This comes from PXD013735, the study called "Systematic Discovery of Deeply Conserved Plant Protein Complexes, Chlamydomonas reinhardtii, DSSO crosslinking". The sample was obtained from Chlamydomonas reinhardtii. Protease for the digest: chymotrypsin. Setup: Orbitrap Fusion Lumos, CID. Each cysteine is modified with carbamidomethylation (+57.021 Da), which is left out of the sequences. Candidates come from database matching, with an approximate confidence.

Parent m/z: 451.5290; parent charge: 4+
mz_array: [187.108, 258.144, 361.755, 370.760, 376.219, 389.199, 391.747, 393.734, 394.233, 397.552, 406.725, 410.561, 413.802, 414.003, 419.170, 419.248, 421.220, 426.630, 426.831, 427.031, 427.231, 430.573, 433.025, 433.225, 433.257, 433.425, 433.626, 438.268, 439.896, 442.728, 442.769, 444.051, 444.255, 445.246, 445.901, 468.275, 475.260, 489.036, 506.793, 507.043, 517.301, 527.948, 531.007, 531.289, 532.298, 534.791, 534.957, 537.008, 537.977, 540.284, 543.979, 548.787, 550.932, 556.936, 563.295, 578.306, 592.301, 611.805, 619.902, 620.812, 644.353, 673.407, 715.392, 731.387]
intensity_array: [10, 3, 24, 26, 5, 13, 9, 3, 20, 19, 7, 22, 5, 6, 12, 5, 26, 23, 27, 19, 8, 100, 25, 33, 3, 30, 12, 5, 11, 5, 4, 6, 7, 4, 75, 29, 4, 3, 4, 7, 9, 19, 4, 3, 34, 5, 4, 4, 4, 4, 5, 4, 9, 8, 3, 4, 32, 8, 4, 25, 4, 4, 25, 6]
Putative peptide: none found
Precursor neutral mass: 1802.087 Da